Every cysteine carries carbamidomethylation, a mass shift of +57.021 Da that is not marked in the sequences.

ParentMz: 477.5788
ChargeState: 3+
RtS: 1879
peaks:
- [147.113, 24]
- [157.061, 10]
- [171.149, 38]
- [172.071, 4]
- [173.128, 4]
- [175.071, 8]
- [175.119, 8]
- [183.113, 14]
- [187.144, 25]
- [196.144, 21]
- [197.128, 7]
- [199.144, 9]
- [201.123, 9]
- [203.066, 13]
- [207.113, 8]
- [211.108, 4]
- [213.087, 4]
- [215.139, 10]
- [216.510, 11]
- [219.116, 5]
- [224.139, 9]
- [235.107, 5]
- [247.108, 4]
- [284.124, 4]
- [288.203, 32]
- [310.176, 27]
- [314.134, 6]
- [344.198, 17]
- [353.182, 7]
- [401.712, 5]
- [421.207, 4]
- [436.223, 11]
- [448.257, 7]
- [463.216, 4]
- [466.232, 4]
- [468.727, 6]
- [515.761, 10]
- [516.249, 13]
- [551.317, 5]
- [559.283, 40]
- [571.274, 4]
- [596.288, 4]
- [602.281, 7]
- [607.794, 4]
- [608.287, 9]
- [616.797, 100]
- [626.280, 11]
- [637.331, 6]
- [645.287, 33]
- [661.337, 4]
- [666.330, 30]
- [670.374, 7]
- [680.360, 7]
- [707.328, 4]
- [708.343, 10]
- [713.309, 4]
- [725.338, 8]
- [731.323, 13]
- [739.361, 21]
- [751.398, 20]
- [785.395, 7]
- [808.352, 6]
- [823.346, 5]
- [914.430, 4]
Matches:
1. VVDSVEDEVQRR, 0.99
Modifications: none
Chemical formula: C58H99N19O23
Backbone bonds with an ion: 7 of 11
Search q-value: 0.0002
Protein: Phenylalanine--tRNA ligase alpha subunit (FARSA, A7MBD4)
Protein positions: 128-139
Organism: Bos taurus
Observed mass: 1429.715 Da
Order not fixed by the main ion series: S4-V5, E8-R11
Explained peaks: 175.119: y(1); 344.198: y(5)^2; 401.712: y(6)^2; 466.232: y(7)^2; 559.283: y(9)^2; 616.797: y(10)^2; 666.330: y(11)^2; 199.144: b(2); 785.395: y(6)-NH3; 914.430: y(7)-NH3; 607.794: y(10)-H2O^2; 608.287: y(10)-NH3^2; 171.149: a(2)

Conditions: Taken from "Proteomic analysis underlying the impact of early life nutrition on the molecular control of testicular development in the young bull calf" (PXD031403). The sample was obtained from Bos taurus. Sample details: material: testes parenchyma. Enzymatic digestion was performed using trypsin. Instrument used: Q Exactive. Fragmentation used: HCD.